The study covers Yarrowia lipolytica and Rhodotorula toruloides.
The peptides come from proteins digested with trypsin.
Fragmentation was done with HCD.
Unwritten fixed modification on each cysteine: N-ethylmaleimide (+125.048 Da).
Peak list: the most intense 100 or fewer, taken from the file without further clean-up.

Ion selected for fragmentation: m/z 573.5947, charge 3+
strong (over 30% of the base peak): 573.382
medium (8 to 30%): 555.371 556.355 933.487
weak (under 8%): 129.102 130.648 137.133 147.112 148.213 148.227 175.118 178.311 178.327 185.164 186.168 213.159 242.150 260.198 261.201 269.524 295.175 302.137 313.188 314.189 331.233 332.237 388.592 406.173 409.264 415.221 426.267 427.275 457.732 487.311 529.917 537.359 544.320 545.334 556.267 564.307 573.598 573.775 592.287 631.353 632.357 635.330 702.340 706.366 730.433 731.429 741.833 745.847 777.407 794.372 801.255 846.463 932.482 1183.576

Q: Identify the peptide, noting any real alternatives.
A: MPSGYPGDHAAAQGFGR
Confidence: 99%

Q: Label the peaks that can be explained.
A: y12++ 592.29, y15++ 745.85, y16+++ 529.92, y16++ 794.37, y7 706.37, y8 777.41, precursor+++ 573.60, y6 635.33, y14++ 702.34, y12 1183.58, y9++ 457.73, y1 175.12